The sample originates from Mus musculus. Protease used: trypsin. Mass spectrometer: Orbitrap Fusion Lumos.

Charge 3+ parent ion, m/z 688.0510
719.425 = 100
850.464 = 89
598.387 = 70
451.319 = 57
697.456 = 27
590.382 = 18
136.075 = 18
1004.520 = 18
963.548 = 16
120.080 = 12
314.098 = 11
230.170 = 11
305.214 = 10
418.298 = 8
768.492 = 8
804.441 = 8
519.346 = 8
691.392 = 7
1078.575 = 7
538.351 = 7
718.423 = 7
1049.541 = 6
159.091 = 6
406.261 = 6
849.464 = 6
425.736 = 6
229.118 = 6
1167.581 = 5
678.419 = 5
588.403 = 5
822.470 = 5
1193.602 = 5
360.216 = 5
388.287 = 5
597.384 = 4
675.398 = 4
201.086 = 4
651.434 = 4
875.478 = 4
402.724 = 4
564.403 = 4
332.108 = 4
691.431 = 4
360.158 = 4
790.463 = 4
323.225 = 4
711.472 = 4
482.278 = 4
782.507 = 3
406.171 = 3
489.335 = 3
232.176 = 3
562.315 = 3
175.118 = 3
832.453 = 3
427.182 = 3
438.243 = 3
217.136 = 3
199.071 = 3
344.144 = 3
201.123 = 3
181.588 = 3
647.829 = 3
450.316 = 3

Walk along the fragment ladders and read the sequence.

The 3+ precursor ion, m/z 688.0510, has neutral mass 2061.131 Da.

The y-ion series, read from the C-terminus, with a start of 19.018 (water plus a proton):
y1 451.319: +432.301 = K(+304.21)
y2 598.387: +147.068 = F
y3 697.456: +99.069 = V
y4 768.492: +71.036 = A
Last y -> MH+ (whole peptide): 1293.65 = residues left unassigned

b ions read from the N-terminal end; the starting point is a proton (1.007):
b1 406.261: +405.254 = T with the terminal +304.21
b2 519.346: +113.085 = L/I
b3 590.382: +71.036 = A
b4 719.425: +129.043 = E
b5 850.464: +131.039 = M
b6 963.548: +113.084 = L/I
b7 1078.575: +115.027 = D
b8 1193.602: +115.027 = D

Joining the ladders at b 1193.602 and y 768.492: 101.05 = T

The matching sequence is [TMTpro]-TLAEMIDDTAVFK[TMTpro], which has a calculated mass of 2061.131 Da. Telling L from I takes more than these masses.

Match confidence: 0.99
Peak annotations: {"120.080": "immonium F", "201.086": "internal-AE", "201.123": "internal-ID-CO", "229.118": "internal-ID", "305.214": "whole tag", "314.098": "internal-DDT-H2O", "332.108": "internal-DDT", "344.144": "internal-IDD", "360.158": "internal-MID", "406.261": "b1+", "451.319": "y1+", "519.346": "b2+", "590.382": "b3+", "598.387": "y2+", "691.431": "a4+", "697.456": "y3+", "719.425": "b4+", "768.492": "y4+", "822.470": "a5+", "832.453": "b5-H2O+", "850.464": "b5+", "963.548": "b6+", "1078.575": "b7+", "1193.602": "b8+"}